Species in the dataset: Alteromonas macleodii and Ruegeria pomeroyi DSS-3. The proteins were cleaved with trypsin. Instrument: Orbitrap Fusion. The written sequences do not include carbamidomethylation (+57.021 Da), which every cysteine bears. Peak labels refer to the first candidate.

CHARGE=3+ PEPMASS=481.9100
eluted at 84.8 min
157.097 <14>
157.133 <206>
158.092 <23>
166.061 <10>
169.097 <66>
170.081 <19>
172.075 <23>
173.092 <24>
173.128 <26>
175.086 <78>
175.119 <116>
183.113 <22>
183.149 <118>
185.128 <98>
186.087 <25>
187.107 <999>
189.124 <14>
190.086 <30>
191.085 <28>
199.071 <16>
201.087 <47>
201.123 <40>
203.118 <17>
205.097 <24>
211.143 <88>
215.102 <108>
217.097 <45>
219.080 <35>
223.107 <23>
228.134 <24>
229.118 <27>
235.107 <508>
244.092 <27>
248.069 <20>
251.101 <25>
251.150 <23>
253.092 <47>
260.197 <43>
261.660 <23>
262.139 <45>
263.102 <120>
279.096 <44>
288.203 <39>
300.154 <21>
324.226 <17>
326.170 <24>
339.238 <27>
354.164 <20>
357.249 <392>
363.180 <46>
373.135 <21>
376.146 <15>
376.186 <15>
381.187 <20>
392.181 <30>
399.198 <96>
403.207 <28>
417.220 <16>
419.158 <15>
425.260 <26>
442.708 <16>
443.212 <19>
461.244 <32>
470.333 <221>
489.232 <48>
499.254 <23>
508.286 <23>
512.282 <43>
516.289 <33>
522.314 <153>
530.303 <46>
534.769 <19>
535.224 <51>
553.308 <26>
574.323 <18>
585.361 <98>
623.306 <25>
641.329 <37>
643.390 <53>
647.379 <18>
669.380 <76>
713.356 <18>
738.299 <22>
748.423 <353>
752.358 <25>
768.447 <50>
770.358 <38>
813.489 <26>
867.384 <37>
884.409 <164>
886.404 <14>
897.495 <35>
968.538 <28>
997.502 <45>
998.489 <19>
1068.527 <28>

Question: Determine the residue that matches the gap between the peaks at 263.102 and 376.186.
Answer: Peak-to-peak difference 113.084; matches leucine or isoleucine (L/I), residue mass 113.084.

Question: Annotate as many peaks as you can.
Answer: y2 +DK (262.139), y3 +H (399.198), y4 +L (512.282), y5 +E (641.329), y7 +NE (884.409), y7²⁺ (442.708), y8 +I (997.502), y8²⁺ (499.254), y9 +A (1068.527), y9²⁺ (534.769), b2 +DF (263.102), b3 +I (376.186), y3-H2O (381.187), y6-H2O (752.358), y7-NH3 (867.384), a2 (235.107), int(NEE) (373.135)

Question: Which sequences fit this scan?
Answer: DFIAINEELHDK (high, 99%)
Apparently also in the isolation window: AGQSMAEVFPHLR (3+, m/z 481.58): y1 (175.119), y2 (288.203), y3 (425.260), y4 (522.314), y5 (669.380), y6 (768.447), y7 (897.495)